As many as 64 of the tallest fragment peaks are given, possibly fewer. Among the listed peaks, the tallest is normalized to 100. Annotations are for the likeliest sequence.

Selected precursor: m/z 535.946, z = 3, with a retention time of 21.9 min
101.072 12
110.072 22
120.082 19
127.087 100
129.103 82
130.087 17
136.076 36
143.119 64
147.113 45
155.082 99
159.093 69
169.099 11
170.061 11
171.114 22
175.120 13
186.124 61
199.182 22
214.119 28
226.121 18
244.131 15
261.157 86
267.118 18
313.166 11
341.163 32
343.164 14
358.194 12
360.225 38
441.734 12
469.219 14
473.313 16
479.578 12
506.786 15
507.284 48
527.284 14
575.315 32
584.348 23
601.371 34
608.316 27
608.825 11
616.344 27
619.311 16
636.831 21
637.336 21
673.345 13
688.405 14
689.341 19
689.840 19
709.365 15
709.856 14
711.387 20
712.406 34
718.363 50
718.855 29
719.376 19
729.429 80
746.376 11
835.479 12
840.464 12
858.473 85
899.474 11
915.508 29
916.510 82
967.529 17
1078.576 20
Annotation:
mz,ion
147.113,y1 +K
261.157,y3 +GG
575.315,y6 +GKE
688.405,y7 +L
835.479,y8 +F
1078.576,y10 +GW
608.316,y11^2 +H
636.831,y12^2 +G
718.363,y13^2 +Y
171.114,b2 +AV
608.825,b11^2
673.345,b12^2 +E
129.103,y1-H2O
130.087,y1-NH3
186.124,y2-H2O
244.131,y3-NH3
709.365,y13-H2O^2
709.856,y13-NH3^2
143.119,a2
110.072,immonium H
120.082,immonium F
136.076,immonium Y
159.093,immonium W
637.336,y12^2 M+1
Candidate sequences: {"AVYGHGWFLGKEGGK": "confident, 99%"}
Modifications: none
Monoisotopic mass: 1604.8100 Da
Share of listed intensity explained: 41%
Backbone bonds with an ion: 10 of 14
Organism: Acididesulfobacillus acetoxydans
Likely also present: GPWQQIVNK, 2+, precursor 535.30. Ions: b2 155.082, b3 341.163, y3 360.225, b4 469.219, y4 473.313, y5 601.371, y6 729.429, y7 915.508

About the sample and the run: Species of origin: Acididesulfobacillus acetoxydans. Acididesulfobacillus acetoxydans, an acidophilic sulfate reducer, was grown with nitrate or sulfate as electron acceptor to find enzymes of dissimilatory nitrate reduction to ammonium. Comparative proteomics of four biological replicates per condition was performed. Proteins were subjected to digestion with trypsin. Spectra were recorded on Orbitrap Exploris 480 using HCD fragmentation.